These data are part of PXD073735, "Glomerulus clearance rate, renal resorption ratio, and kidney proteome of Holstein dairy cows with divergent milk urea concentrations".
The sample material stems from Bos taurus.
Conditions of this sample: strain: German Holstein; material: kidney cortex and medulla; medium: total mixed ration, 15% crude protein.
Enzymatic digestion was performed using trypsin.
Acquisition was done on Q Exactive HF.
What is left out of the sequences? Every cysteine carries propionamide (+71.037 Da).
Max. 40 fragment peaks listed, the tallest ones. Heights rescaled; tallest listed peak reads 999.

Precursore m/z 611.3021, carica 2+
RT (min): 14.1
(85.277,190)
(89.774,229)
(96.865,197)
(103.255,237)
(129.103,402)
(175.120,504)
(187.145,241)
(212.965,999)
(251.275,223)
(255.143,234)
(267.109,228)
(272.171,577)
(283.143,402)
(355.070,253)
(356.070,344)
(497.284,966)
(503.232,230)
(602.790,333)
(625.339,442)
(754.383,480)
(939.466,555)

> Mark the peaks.
497.284 -> y5, 272.171 -> y2, 939.466 -> y9, 175.120 -> y1, 754.383 -> y7, 625.339 -> y6, 283.143 -> b3, 602.790 -> prec-17^2, 255.143 -> a3

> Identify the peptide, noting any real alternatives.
{"PGQGQEQPGAPR": 0.99}